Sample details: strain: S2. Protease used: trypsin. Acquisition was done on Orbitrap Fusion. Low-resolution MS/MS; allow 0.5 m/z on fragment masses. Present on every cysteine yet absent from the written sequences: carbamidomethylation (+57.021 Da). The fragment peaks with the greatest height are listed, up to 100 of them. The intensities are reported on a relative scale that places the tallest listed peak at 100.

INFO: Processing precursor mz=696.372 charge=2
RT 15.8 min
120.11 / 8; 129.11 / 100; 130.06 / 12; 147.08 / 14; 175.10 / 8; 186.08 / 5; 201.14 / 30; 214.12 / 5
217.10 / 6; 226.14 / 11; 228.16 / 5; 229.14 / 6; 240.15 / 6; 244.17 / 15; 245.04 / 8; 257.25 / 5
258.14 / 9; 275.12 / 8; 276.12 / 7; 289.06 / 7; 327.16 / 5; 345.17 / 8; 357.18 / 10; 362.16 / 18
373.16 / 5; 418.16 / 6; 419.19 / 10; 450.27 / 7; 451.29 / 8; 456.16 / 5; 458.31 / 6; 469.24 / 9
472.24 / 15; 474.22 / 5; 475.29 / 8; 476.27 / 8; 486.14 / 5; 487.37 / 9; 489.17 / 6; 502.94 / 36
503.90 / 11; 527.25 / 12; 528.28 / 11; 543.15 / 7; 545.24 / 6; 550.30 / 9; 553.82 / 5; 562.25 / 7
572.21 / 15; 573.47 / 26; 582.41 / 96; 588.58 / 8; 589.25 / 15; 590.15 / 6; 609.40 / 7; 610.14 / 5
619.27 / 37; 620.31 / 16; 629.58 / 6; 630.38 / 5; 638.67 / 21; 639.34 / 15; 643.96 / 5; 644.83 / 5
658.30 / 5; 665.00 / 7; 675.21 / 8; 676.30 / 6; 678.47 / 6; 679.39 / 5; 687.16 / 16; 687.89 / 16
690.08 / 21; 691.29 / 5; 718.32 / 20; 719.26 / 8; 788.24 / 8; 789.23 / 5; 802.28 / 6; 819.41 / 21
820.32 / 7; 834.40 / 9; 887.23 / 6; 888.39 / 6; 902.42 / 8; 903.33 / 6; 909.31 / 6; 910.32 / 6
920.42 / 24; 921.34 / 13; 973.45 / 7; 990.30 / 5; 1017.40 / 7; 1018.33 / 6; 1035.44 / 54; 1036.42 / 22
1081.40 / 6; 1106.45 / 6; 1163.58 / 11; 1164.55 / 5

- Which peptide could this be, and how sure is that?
  DIKDTTVGSLSQK
Assignment confidence: confident, 99%

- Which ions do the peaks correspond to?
  y1-H2O	129.11
y1	147.08
a2	201.14
b2	229.14
y2-NH3	258.14
y2	275.12
y3-NH3	345.17
b3	357.18
y3	362.16
y4-NH3	458.31
b4	472.24
y4	475.29
y5	562.25
y11^2	582.41
y6	619.27
y6 isotope	620.31
y12^2	639.34
prec-H2O^2	687.16
y7	718.32
y7 isotope	719.26
y8	819.41
y8 isotope	820.32
y9-H2O	902.42
y9	920.42
y9 isotope	921.34
y10-H2O	1017.40
y10-H2O isotope	1018.33
y10	1035.44
y10 isotope	1036.42
y11	1163.58
y11 isotope	1164.55

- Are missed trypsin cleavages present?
  1, on the C-terminal side of K3.